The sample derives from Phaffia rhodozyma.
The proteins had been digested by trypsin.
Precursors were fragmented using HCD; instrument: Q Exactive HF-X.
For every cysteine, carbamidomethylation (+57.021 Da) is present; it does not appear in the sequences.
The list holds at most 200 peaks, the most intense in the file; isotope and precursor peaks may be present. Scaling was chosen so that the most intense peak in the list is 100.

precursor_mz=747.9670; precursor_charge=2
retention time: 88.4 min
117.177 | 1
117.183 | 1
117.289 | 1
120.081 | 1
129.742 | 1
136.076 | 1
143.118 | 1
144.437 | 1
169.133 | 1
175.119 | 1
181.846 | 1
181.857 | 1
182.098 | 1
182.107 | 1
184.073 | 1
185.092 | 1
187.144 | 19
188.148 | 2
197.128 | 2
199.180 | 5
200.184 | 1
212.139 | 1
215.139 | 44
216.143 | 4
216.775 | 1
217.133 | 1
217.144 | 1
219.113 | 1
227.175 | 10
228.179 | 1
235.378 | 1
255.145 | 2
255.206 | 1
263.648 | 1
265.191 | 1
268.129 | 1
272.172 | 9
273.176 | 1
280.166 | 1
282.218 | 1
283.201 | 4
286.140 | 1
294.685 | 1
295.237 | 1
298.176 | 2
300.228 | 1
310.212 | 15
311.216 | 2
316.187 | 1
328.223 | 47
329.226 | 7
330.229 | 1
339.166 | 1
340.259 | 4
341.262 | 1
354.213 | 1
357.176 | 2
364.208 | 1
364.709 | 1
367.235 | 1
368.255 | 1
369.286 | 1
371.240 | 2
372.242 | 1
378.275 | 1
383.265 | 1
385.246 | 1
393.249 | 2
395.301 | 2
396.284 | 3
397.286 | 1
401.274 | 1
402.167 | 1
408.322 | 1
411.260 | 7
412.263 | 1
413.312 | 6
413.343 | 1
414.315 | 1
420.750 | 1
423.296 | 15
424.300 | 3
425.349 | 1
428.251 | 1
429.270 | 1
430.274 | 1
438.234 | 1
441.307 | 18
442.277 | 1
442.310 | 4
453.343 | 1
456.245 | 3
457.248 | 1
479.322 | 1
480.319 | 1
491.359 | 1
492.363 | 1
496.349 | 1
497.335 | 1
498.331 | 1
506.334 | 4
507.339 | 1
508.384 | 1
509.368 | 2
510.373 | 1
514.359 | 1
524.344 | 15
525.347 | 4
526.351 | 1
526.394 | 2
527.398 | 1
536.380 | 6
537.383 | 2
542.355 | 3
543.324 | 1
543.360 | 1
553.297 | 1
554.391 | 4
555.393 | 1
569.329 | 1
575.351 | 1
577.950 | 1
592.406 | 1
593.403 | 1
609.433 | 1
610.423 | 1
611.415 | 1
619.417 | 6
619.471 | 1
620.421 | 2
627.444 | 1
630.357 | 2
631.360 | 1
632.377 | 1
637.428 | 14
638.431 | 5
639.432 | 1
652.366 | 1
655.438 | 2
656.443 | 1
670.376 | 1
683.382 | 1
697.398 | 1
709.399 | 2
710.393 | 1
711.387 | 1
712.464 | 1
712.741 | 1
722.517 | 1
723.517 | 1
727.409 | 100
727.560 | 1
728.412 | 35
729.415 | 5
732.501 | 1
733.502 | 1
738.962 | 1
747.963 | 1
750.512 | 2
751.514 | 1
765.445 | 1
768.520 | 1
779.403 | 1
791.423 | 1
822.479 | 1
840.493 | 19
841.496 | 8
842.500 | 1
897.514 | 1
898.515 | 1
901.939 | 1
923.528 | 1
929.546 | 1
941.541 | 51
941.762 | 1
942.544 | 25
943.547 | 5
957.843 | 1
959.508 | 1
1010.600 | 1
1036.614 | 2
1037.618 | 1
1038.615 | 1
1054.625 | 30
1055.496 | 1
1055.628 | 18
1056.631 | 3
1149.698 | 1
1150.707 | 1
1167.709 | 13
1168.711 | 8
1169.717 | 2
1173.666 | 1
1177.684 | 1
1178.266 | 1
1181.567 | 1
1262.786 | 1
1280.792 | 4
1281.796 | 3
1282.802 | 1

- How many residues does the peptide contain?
  14 residues in total.

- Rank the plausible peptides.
  TLLLLTIPSTAVPR
Confidence in the match: almost certain, 99%

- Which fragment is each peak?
  175.119  y1+
185.092  internal PS
187.144  a2+
188.148  a2+ M+1
197.128  b2-H2O+
199.180  internal LL-CO
200.184  internal LL-CO M+1
215.139  b2+
216.143  b2+ M+1
217.144  b2+ M+2
227.175  internal LL
228.179  internal LL M+1
255.145  y2-NH3+
268.129  internal PST-H2O
272.172  y2+
273.176  y2+ M+1
280.166  internal IPS-H2O
286.140  internal PST
298.176  internal IPS
300.228  a3+
310.212  b3-H2O+
311.216  b3-H2O+ M+1
328.223  b3+
329.226  b3+ M+1
330.229  b3+ M+2
340.259  internal LLL
341.262  internal LLL M+1
354.213  y3-NH3+
357.176  internal PSTA
364.208  y7++
364.709  y7++ M+1
371.240  y3+
372.242  y3+ M+1
413.312  a4+
414.315  a4+ M+1
420.750  y8++
423.296  b4-H2O+
424.300  b4-H2O+ M+1
441.307  b4+
442.277  y4+
442.310  b4+ M+1
453.343  internal LLLL
456.245  internal PSTAV
457.248  internal PSTAV M+1
526.394  a5+
527.398  a5+ M+1
536.380  b5-H2O+
537.383  b5-H2O+ M+1
543.324  y5+
553.297  internal PSTAVP
554.391  b5+
555.393  b5+ M+1
575.351  y11-H2O++
627.444  a6+
630.357  y6+
631.360  y6+ M+1
637.428  b6-H2O+
638.431  b6-H2O+ M+1
639.432  b6-H2O+ M+2
655.438  b6+
656.443  b6+ M+1
709.399  y7-H2O+
727.409  y7+
728.412  y7+ M+1
729.415  y7+ M+2
738.962  p-H2O++
747.963  p++
750.512  b7-H2O+
751.514  b7-H2O+ M+1
768.520  b7+
822.479  y8-H2O+
840.493  y8+
841.496  y8+ M+1
842.500  y8+ M+2
923.528  y9-H2O+
941.541  y9+
942.544  y9+ M+1
943.547  y9+ M+2
1036.614  y10-H2O+
1037.618  y10-H2O+ M+1
1038.615  y10-H2O+ M+2
1054.625  y10+
1055.628  y10+ M+1
1056.631  y10+ M+2
1149.698  y11-H2O+
1150.707  y11-H2O+ M+1
1167.709  y11+
1168.711  y11+ M+1
1169.717  y11+ M+2
1262.786  y12-H2O+
1280.792  y12+
1281.796  y12+ M+1
1282.802  y12+ M+2